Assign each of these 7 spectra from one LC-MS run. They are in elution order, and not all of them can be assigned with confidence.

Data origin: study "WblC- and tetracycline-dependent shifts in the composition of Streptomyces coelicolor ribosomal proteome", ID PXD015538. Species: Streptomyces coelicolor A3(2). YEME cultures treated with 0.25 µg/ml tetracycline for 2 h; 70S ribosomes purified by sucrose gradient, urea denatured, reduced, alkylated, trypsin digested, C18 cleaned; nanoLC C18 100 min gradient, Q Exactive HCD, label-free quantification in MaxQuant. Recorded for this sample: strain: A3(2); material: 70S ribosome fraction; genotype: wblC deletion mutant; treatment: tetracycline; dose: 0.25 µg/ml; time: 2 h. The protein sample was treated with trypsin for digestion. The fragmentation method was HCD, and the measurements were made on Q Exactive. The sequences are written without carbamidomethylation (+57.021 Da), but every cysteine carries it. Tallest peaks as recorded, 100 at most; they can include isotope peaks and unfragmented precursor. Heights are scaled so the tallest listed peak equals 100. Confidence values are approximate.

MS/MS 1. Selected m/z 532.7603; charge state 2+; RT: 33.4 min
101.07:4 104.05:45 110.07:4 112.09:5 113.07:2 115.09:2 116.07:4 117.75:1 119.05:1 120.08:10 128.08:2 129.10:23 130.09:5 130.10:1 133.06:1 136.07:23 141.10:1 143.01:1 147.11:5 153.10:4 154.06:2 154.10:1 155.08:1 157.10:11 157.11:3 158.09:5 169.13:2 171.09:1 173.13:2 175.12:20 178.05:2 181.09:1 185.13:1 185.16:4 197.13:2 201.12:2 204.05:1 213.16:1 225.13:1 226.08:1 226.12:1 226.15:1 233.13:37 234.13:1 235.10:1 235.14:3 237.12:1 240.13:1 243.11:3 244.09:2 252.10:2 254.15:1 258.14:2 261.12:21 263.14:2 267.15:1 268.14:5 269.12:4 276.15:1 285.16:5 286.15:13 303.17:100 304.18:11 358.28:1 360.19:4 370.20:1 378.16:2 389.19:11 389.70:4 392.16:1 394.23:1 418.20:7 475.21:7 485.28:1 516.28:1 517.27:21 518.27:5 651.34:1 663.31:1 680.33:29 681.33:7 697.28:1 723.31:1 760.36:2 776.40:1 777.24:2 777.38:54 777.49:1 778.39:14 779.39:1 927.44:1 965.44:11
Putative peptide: VGMPYVN[+0.9840]QR (prob. 0.99)
Mods: deamidation on N7; Monoisotopic mass: 1063.5121 Da; Explained intensity: 83%; Bond coverage: 8 of 8; Protein's organism: Streptomyces coelicolor
Ions assigned:
- y1, 175.12
- y2, 303.17
- y3, 418.20
- y4, 517.27
- y5, 680.33
- y6, 777.38
- y6^2, 389.19
- y8, 965.44
- b2, 157.10
- y1-H2O, 157.11
- y1-NH3, 158.09
- y2-H2O, 285.16
- y2-NH3, 286.15
- y5-NH3, 663.31
- y6-NH3, 760.36
- a2, 129.10
- int PY-CO, 233.13
- int YV-CO, 235.14
- int N[+0.9840]Q, 244.09
- int PY, 261.12
- int YV, 263.14
- int PYV, 360.19
- int YVN[+0.9840], 378.16
- int MPY, 392.16
- int PYVN[+0.9840], 475.21
- immonium Q, 101.07
- immonium M, 104.05
- immonium R-NH3, 112.09
- immonium Y, 136.07
- a2+i, 130.10
- int PY-CO+i, 234.13
- y2+i, 304.18
- y6^2+i, 389.70
- y4+i, 518.27
- y5+i, 681.33
- y6+i, 778.39
- y6+2i, 779.39

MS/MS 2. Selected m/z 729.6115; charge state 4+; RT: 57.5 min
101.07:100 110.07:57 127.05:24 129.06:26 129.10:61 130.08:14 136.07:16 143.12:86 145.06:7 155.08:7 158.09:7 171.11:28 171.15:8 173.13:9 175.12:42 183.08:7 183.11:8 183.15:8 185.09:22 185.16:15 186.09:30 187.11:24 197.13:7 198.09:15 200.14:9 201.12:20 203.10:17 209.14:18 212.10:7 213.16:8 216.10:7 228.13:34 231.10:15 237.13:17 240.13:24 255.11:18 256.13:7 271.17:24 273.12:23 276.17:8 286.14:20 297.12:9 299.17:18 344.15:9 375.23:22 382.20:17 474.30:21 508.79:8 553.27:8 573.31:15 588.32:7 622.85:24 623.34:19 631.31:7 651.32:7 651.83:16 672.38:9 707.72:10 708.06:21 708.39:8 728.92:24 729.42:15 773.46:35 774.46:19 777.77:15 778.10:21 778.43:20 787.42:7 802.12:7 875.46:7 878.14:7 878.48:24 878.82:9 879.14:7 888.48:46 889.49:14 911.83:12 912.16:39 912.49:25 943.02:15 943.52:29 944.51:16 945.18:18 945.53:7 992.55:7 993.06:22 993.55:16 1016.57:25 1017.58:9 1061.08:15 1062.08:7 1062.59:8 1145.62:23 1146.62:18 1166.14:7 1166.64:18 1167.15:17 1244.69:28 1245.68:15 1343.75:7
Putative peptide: GIDVEGVTHVINYQSPEEEKTYLHR selected as M+2 (prob. 0.85)
Mods: none; Monoisotopic mass: 2912.4305 Da; Explained intensity: 21%; Bond coverage: 5 of 24; Protein's organism: Streptomyces coelicolor
Ions assigned:
- y1, 175.12
- y4, 588.32
- y10^2, 651.32
- b2, 171.11
- b3, 286.14
- y1-NH3, 158.09
- b6-H2O, 553.27
- a2, 143.12
- immonium Q, 101.07
- immonium H, 110.07
- immonium Y, 136.07
- y10^2+i, 651.83

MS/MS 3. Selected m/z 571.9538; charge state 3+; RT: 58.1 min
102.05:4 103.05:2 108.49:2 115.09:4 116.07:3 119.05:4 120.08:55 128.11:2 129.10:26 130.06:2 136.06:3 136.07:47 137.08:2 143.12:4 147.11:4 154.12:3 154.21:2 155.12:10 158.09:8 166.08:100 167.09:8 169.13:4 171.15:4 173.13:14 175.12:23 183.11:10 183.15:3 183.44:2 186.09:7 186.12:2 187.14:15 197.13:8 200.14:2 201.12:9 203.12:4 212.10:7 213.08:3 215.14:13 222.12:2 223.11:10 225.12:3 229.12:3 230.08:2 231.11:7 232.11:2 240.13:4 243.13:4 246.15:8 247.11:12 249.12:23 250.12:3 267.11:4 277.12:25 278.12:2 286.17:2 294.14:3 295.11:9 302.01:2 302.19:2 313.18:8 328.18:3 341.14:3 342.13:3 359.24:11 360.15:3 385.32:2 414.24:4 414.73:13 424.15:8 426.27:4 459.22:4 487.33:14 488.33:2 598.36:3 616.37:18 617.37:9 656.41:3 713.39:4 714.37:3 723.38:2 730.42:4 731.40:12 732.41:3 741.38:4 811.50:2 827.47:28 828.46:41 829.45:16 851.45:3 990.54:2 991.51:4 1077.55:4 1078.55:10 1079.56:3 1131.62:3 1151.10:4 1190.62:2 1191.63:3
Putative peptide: VM[+15.9949]FELSYPN[+0.9840]EKIAR (prob. 0.98)
Mods: oxidation on M2 and deamidation on N9; Monoisotopic mass: 1712.8444 Da; Explained intensity: 43%; Bond coverage: 11 of 13; Protein's organism: Streptomyces coelicolor
Ions assigned:
- y1, 175.12
- y2, 246.15
- y3, 359.24
- y4, 487.33
- y5, 616.37
- y6, 731.40
- y7, 828.46
- y7^2, 414.73
- y8, 991.51
- y9, 1078.55
- y10, 1191.63
- b2, 247.11
- y1-NH3, 158.09
- y5-H2O, 598.36
- y6-H2O, 713.39
- y6-NH3, 714.37
- b2-CH4SO, 183.11
- b4-CH4SO, 459.22
- int PN[+0.9840]E, 342.13
- int M[+15.9949]FE, 424.15
- immonium E, 102.05
- immonium F, 120.08
- immonium Y, 136.07
- immonium Y+i, 137.08
- y4+i, 488.33
- y5+i, 617.37
- y6+i, 732.41
- y7+i, 829.45
- y9+i, 1079.56

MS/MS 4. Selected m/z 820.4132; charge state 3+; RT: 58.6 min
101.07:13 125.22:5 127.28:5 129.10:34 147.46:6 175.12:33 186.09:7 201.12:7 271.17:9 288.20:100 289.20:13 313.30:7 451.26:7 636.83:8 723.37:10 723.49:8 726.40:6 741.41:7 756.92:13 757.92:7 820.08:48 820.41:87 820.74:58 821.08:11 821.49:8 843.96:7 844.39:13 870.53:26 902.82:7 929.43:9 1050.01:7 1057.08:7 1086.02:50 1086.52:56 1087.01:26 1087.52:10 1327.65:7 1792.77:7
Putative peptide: LCREVADAAAEEGRSLEVVDLR selected as M+1 (prob. 0.60)
Ions assigned:
- y1, 175.12
- y2, 288.20
- b7, 844.39
- b17^2, 929.43
- b20^2, 1086.02
- y2-NH3, 271.17
- p^3, 820.08
- int SL, 201.12
- y2+i, 289.20
- p^3+i, 820.41
- p^3+2i, 820.74
- p^3+3i, 821.08
- b20^2+i, 1086.52
- b20^2+2i, 1087.01
- b20^2+3i, 1087.52

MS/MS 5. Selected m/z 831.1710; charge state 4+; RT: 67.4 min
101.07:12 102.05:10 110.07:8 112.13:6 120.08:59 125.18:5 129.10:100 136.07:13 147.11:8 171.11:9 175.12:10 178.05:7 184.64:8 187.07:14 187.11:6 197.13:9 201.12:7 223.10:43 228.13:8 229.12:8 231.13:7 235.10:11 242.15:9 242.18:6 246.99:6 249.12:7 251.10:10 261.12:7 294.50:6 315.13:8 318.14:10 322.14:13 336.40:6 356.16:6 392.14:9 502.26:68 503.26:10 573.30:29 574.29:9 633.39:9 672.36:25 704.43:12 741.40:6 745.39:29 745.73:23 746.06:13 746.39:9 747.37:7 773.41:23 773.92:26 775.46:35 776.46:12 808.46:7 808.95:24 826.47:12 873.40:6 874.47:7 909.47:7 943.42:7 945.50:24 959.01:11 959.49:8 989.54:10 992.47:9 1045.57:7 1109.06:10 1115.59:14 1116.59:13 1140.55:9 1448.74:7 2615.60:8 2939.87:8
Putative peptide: TSGGGKDFELVGEQVEAAPYGIAVAKDNTQLR selected as M+1 (prob. 0.60)
Ions assigned:
- y1, 175.12
- y7, 874.47
- y8, 945.50
- y14^2, 773.41
- y15^2, 808.95
- y21^2, 1115.59
- b10, 992.47
- immonium Q, 101.07
- immonium E, 102.05
- immonium F, 120.08
- immonium Y, 136.07
- y14^2+i, 773.92

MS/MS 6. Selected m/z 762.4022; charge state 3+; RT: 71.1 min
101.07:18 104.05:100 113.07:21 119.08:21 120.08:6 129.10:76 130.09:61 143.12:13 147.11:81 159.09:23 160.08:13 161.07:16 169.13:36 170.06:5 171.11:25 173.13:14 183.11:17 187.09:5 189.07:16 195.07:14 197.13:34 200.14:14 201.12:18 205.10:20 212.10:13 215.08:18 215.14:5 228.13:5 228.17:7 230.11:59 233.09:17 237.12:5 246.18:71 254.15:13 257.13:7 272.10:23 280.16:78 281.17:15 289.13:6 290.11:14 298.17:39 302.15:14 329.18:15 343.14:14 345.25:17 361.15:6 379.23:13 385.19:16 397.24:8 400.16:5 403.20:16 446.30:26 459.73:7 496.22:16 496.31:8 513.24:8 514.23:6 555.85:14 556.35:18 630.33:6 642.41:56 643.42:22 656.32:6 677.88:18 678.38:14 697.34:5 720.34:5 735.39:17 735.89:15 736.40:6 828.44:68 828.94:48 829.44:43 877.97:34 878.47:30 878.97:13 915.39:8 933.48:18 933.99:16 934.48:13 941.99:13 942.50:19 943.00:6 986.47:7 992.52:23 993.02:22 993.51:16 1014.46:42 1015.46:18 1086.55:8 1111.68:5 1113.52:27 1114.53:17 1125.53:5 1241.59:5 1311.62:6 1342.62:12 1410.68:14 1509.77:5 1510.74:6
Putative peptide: LGMTQVWDEN[+0.9840]NRVVPVTVVK (prob. 0.60); alternatively LGMTQVWDENN[+0.9840]RVVPVTVVK (prob. 0.35)
The site of the modification is ambiguous.
Protein's organism: Streptomyces coelicolor
Ions assigned for the leading candidate:
- y1, 147.11
- y2, 246.18
- y3, 345.25
- y3^2, 173.13
- y4, 446.30
- y6, 642.41
- y10^2, 555.85
- y12^2, 677.88
- y13^2, 735.39
- y14^2, 828.44
- y15^2, 877.97
- y16^2, 941.99
- y17^2, 992.52
- y19^2, 1086.55
- b2, 171.11
- b3, 302.15
- b4, 403.20
- b6, 630.33
- y1-H2O, 129.10
- y1-NH3, 130.09
- y2-H2O, 228.17
- y4-NH3^2, 215.14
- y16-NH3^2, 933.48
- b4-H2O, 385.19
- b5-H2O, 513.24
- b5-NH3, 514.23
- a2, 143.12
- int GM-CO, 161.07
- int VP-CO, 169.13
- int VT-H2O, 183.11
- int GM, 189.07
- int VP, 197.13
- int QV-CO, 200.14
- int VT, 201.12
- int MT-CO, 205.10
- int TQ-H2O, 212.10
- int MT-H2O, 215.08
- int QV, 228.13
- int TQ, 230.11
- int MT, 233.09
- int GMT-H2O, 272.10
- int PVT-H2O, 280.16
- int GMT, 290.11
- int PVT, 298.17
- int TQV, 329.18
- int MTQ-H2O, 343.14
- int MTQ, 361.15
- int VPVT, 397.24
- int PVTVV, 496.31
- immonium Q, 101.07
- immonium M, 104.05
- immonium W, 159.09
- int PVT-H2O+i, 281.17
- y10^2+i, 556.35
- y6+i, 643.42
- y12^2+i, 678.38
- y13^2+i, 735.89
- y14^2+i, 828.94
- y14^2+2i, 829.44
- y15^2+i, 878.47
- y15^2+2i, 878.97
- y16-NH3^2+i, 933.99
- y16-NH3^2+2i, 934.48
- y16^2+i, 942.50
- y16^2+2i, 943.00
- y17^2+i, 993.02
- y17^2+2i, 993.51

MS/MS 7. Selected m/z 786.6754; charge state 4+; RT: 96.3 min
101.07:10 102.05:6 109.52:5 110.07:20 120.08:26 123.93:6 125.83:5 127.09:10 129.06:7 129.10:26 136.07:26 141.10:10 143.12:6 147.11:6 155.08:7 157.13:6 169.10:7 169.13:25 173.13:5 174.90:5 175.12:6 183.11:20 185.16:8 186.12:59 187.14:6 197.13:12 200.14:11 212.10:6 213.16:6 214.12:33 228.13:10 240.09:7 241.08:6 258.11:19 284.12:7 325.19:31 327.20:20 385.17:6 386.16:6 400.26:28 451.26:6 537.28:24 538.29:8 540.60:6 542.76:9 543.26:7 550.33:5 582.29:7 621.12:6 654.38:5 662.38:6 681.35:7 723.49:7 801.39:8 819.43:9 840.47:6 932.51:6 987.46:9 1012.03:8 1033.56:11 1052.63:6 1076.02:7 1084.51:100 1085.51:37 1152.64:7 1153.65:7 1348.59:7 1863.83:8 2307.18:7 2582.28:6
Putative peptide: NVLVDIGKLEAILPVQEQVPGETYPHGAR selected as M+1 (prob. 0.90)
Mods: none; Monoisotopic mass: 3141.6822 Da; Explained intensity: 51%; Bond coverage: 8 of 28; Protein's organism: Streptomyces coelicolor
Ions assigned:
- y1, 175.12
- y5, 537.28
- y7, 801.39
- y9, 987.46
- y10, 1084.51
- y10^2, 542.76
- b2, 214.12
- b3, 327.20
- b6, 654.38
- a2, 186.12
- int PGE, 284.12
- int PVQ, 325.19
- int PGET, 385.17
- int QEQ, 386.16
- int PVQEQ, 582.29
- int PVQEQV, 681.35
- immonium Q, 101.07
- immonium E, 102.05
- immonium H, 110.07
- immonium Y, 136.07
- y5+i, 538.29
- y10^2+i, 543.26
- y10+i, 1085.51